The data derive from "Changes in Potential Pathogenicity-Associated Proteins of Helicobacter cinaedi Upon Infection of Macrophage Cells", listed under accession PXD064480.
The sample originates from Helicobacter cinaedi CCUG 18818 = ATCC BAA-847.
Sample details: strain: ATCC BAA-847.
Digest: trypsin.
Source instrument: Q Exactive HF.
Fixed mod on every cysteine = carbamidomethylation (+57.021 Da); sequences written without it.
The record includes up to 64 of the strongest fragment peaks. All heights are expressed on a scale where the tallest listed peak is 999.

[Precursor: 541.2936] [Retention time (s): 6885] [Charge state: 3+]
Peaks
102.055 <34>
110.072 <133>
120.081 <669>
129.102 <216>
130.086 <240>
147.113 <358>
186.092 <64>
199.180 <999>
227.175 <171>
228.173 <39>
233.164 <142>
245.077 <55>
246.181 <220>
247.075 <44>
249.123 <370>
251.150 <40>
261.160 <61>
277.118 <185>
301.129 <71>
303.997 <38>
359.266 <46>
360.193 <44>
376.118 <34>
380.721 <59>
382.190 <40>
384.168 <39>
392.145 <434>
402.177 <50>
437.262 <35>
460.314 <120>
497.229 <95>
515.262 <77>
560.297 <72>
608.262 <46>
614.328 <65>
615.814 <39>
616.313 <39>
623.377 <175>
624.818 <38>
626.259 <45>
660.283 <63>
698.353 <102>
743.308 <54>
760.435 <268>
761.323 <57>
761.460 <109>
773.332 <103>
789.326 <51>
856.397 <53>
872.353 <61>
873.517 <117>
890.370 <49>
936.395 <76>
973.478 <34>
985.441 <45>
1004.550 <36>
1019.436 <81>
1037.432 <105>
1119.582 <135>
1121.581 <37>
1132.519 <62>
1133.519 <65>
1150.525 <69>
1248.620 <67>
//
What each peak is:
y1	147.113
y2	246.181
y3	359.266
y4	460.314
y5	623.377
y6	760.435
y6^2	380.721
y7	873.517
y7^2	437.262
y8	1004.550
y9	1119.582
y9^2	560.297
y10	1248.620
y10^2	624.818
y11^2	698.353
b2	227.175
y1-H2O	129.102
y1-NH3	130.086
y10-H2O^2	615.814
a2	199.180
internal IF-CO	233.164
internal ED	245.077
internal DM	247.075
internal FE-CO	249.123
internal LH	251.150
internal IF	261.160
internal FE	277.118
internal HY	301.129
internal EDM	376.118
internal MLH	382.190
internal HYT-H2O	384.168
internal FED	392.145
internal HYT	402.177
internal LHYT	515.262
imm(E)	102.055
imm(H)	110.072
imm(F)	120.081
y10-H2O^2+i	616.313
Match: IIFEDMLHYTIVK
Match confidence: 99%
Alternative assignments: none found
Elemental formula: C77H120N16O20S
Calculated monoisotopic mass: 1620.8586 Da
Explained intensity: 79%
Cleavages seen: 11 of 12
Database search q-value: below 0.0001
Organism: Helicobacter cinaedi